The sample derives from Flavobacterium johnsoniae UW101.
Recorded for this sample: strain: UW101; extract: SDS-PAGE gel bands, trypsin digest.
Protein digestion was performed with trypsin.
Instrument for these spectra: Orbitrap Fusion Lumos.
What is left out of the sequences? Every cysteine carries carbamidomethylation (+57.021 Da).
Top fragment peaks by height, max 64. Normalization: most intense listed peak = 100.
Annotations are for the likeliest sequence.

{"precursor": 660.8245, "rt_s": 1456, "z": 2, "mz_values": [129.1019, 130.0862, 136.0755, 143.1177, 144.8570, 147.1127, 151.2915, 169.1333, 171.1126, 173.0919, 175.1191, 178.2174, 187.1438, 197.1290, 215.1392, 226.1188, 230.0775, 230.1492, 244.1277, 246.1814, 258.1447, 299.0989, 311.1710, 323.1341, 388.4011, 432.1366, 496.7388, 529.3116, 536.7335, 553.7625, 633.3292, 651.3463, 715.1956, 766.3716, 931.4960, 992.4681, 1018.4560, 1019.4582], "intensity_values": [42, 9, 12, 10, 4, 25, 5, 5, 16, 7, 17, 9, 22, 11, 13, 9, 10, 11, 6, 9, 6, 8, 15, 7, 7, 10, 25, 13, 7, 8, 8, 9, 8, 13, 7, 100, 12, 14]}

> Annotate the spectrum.
992.47: y8 | 129.10: y1-H2O | 496.74: y8 2+ | 147.11: y1 | 187.14: a2 | 311.17: b3-H2O | 215.14: b2 | 766.37: y6 | 136.08: Y immonium | 197.13: b2-H2O | 246.18: y2 | 130.09: y1-NH3 | 651.35: y5 | 553.76: y9 2+

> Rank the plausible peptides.
  LTNPEDQNYVK | 99%

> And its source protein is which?
Helicase HerA central domain-containing protein (Fjoh_3687, A5FDM3), residues 511 to 521.

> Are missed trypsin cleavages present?
Count: 0.

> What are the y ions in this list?
y1, y2, y5, y6, y8 and y9.

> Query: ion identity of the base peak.
m/z 992.4681 is due to y8, that is, the last 8 residues (PEDQNYVK), charge 1+.